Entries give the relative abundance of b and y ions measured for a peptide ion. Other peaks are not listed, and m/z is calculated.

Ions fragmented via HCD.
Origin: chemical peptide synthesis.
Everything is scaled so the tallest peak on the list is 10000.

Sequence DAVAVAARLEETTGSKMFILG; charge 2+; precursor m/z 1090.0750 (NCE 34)
mz=187.0713 int=2400 b2+
mz=286.1397 int=6299 b3+
mz=357.1768 int=7402 b4+
mz=456.2453 int=1500 b5+
mz=527.2824 int=1400 b6+
mz=664.3463 int=1400 b13++
mz=754.4206 int=2100 b8+
mz=800.4205 int=700 b16++
mz=865.9407 int=10000 b17++
mz=867.5047 int=1200 b9+
mz=939.4749 int=8101 b18++
mz=996.0170 int=1300 b19++
mz=996.5472 int=4399 b10+
mz=1052.5590 int=1100 b20++
mz=1125.5898 int=4199 b11+
mz=1226.6376 int=2200 b12+
mz=1327.6852 int=2700 b13+
mz=1384.7067 int=2000 b14+
mz=1471.7388 int=1700 b15+

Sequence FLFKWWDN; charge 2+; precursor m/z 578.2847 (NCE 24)
mz=133.0608 int=1500 y1+
mz=248.0877 int=800 y2+
mz=261.1598 int=3701 b2+
mz=434.1670 int=400 y3+
mz=448.2085 int=300 y6++
mz=504.7505 int=300 y7++
mz=512.2580 int=300 b7++
mz=536.3231 int=200 b4+
mz=620.2463 int=300 y4+
mz=722.4025 int=500 b5+
mz=748.3413 int=1300 y5+
mz=895.4097 int=10000 y6+
mz=908.4818 int=800 b6+
mz=1008.4938 int=800 y7+
mz=1023.5087 int=2100 b7+

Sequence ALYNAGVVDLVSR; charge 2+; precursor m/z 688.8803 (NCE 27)
mz=175.1190 int=200 y1+
mz=185.1284 int=1600 b2+
mz=262.1510 int=1100 y2+
mz=348.1918 int=900 b3+
mz=361.2194 int=500 y3+
mz=462.2347 int=800 b4+
mz=474.3035 int=900 y4+
mz=533.2719 int=1700 b5+
mz=589.3304 int=1899 y5+
mz=596.8196 int=1500 y11++
mz=688.3988 int=6899 y6+
mz=787.4672 int=1700 y7+
mz=844.4887 int=10000 y8+
mz=915.5258 int=4099 y9+
mz=1029.5687 int=4399 y10+
mz=1192.6321 int=1700 y11+

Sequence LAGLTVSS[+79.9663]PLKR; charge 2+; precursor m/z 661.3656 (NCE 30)
mz=175.1190 int=6499 y1+
mz=185.1284 int=3000 b2+
mz=242.1499 int=8599 b3+
mz=303.2139 int=700 y2+
mz=355.2340 int=2300 b4+
mz=433.7284 int=800 y7++
mz=456.2816 int=1300 b5+
mz=484.2523 int=3501 y8++
mz=513.3508 int=6001 y4+
mz=540.7943 int=1500 y9++
mz=555.3501 int=1300 b6+
mz=569.3050 int=7002 y10++
mz=604.8235 int=4099 y11++
mz=680.3491 int=1801 y5+
mz=767.3811 int=6001 y6+
mz=866.4495 int=5000 y7+
mz=967.4973 int=10000 y8+
mz=1137.6028 int=2700 y10+

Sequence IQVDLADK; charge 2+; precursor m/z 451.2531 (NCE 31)
mz=147.1128 int=1500 y1+
mz=242.1499 int=3701 b2+
mz=262.1397 int=3601 y2+
mz=333.1768 int=3301 y3+
mz=446.2609 int=3799 y4+
mz=456.2453 int=400 b4+
mz=561.2878 int=3601 y5+
mz=660.3563 int=10000 y6+
mz=788.4149 int=4199 y7+

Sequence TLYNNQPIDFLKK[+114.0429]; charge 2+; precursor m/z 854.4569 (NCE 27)
mz=215.1390 int=1600 b2+
mz=261.1557 int=1899 y1+
mz=378.2024 int=600 b3+
mz=389.2507 int=2200 y2+
mz=492.2453 int=400 b4+
mz=502.3347 int=800 y3+
mz=606.2882 int=500 b5+
mz=649.4032 int=1200 y4+
mz=734.3468 int=1400 b6+
mz=747.3910 int=1200 y11++
mz=764.4301 int=1600 y5+
mz=877.5142 int=500 y6+
mz=974.5670 int=10000 y7+
mz=1059.5105 int=300 b9+
mz=1102.6255 int=700 y8+
mz=1216.6685 int=1400 y9+
mz=1330.7114 int=1100 y10+
mz=1493.7747 int=500 y11+

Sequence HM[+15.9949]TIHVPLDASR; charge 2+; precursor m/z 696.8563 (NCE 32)
mz=175.1190 int=1000 y1+
mz=262.1510 int=200 y2+
mz=285.1016 int=3000 b2+
mz=333.1881 int=3701 y3+
mz=386.1493 int=900 b3+
mz=447.7432 int=500 y8++
mz=499.2333 int=1000 b4+
mz=554.8091 int=500 y10++
mz=561.2991 int=200 y5+
mz=628.3268 int=2000 y11++
mz=636.2922 int=1000 b5+
mz=658.3519 int=10000 y6+
mz=735.3607 int=1400 b6+
mz=757.4203 int=3301 y7+
mz=894.4792 int=6001 y8+
mz=1007.5632 int=2300 y9+
mz=1060.5244 int=300 b9+
mz=1108.6110 int=5400 y10+
mz=1255.6464 int=500 y11+

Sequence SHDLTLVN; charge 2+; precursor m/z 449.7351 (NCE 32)
mz=133.0608 int=10000 y1+
mz=225.0982 int=2000 b2+
mz=232.1292 int=800 y2+
mz=340.1252 int=2600 b3+
mz=453.2092 int=1600 b4+
mz=554.2569 int=3000 b5+
mz=667.3409 int=2400 b6+
mz=766.4094 int=600 b7+

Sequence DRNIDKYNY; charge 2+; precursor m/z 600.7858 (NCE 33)
mz=182.0812 int=2200 y1+
mz=272.1353 int=400 b2+
mz=296.1241 int=2600 y2+
mz=307.6483 int=100 b5++
mz=386.1783 int=600 b3+
mz=453.2274 int=3201 b7++
mz=459.1874 int=500 y3+
mz=499.2623 int=2500 b4+
mz=510.2489 int=3201 b8++
mz=543.2723 int=1801 y8++
mz=587.2824 int=500 y4+
mz=614.2892 int=10000 b5+
mz=702.3093 int=300 y5+
mz=742.3842 int=5801 b6+
mz=905.4476 int=3301 b7+
mz=1019.4905 int=300 b8+

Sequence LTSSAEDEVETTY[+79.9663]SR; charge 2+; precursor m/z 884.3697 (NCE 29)
mz=215.1390 int=2200 b2+
mz=262.1510 int=1400 y2+
mz=460.2402 int=600 b5+
mz=505.1806 int=2800 y3+
mz=589.2828 int=500 b6+
mz=606.2283 int=3501 y4+
mz=704.3098 int=700 b7+
mz=707.2760 int=7998 y5+
mz=777.3038 int=500 y13++
mz=833.3523 int=1500 b8+
mz=836.3186 int=8501 y6+
mz=932.4207 int=600 b9+
mz=935.3870 int=7998 y7+
mz=1064.4296 int=3999 y8+
mz=1179.4565 int=10000 y9+
mz=1308.4991 int=5601 y10+
mz=1379.5363 int=3999 y11+
mz=1466.5682 int=2400 y12+
mz=1553.6003 int=3899 y13+